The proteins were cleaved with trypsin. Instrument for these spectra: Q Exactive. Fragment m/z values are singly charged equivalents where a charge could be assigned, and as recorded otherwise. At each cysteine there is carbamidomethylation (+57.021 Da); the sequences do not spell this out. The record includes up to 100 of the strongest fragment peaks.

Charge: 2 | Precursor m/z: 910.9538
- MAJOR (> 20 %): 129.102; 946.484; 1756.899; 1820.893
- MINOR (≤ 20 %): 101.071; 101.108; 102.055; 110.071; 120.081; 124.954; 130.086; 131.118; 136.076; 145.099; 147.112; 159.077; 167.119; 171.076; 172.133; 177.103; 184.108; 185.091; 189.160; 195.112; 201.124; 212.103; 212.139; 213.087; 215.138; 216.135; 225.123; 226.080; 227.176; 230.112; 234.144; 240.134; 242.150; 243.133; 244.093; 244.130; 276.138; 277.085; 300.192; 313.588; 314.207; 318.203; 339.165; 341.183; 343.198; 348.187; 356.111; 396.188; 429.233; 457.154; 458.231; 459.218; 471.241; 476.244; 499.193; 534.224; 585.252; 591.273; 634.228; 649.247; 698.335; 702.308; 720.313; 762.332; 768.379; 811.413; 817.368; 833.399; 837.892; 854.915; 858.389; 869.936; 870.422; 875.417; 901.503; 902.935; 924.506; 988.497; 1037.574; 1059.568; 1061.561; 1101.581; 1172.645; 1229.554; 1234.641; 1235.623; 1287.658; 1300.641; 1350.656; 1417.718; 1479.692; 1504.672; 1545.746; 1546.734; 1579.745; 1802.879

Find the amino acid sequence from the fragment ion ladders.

The 2+ precursor at m/z 910.9538 corresponds to a neutral mass of 1819.893 Da.

y series | from C-terminus | start H2O + H+ (19.018):
y1 147.112: +128.094 = K
y2 234.144: +87.032 = S
y3 348.187: +114.043 = N
y4 476.244: +128.057 = Q
y5 591.273: +115.029 = D
y6 720.313: +129.040 = E
y7 833.399: +113.086 = L/I
y8 946.484: +113.085 = L/I
y9 1059.568: +113.084 = L/I
y10 1172.645: +113.077 = L/I
y11 1287.658: +115.013 = D
y13 1545.746: +258.088 = possibly E + E
Taking the last y ion from MH+ leaves 275.15 = a gap that may be F + K (this step gives no order)

b ladder from the N-terminus, baseline proton = 1.007:
b2 276.138: +275.131 = a gap that may be F + Q, or K + M(+15.99) (this step gives no order)
b4 534.224: +258.086 = possibly E + E
b5 649.247: +115.023 = D
b6 762.332: +113.085 = L/I
b7 875.417: +113.085 = L/I
b8 988.497: +113.080 = L/I
b9 1101.581: +113.084 = L/I

So far the sequence reads [275.131][258.086]DLLLLEDQNSK, with masses in place of the unread parts. Leu and Ile weigh the same, so both are written L.

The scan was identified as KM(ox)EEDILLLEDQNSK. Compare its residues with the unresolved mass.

KM(ox) weighs 275.130, for the gap of 275.131.
EE weighs 258.085, for the gap of 258.086.
Its calculated mass is 1819.887 Da, and the precursor gives 1819.893.

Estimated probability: 99%
Ion assignments: 147.112 (y1+), 234.144 (y2+), 348.187 (y3+), 476.244 (y4+), 591.273 (y5+), 720.313 (y6+), 833.399 (y7+), 946.484 (y8+), 1059.568 (y9+), 1172.645 (y10+), 1287.658 (y11+), 1545.746 (y13+), 276.138 (b2+), 534.224 (b4+), 649.247 (b5+), 762.332 (b6+), 875.417 (b7+), 988.497 (b8+), 1101.581 (b9+), 837.892 (b14++), 129.102 (y1-H2O+), 130.086 (y1-NH3+), 216.135 (y2-H2O+), 458.231 (y4-H2O+), 459.218 (y4-NH3+), 702.308 (y6-H2O+), 212.139 (b2-CH4SO+), 341.183 (b3-CH4SO+), 585.252 (b5-CH4SO+), 698.335 (b6-CH4SO+), 811.413 (b7-CH4SO+), 858.389 (b7-NH3+), 924.506 (b8-CH4SO+), 101.108 (a1+), 1820.893 (prec+), 471.241 (internal EDIL), 101.071 (imm(Q)), 102.055 (imm(E))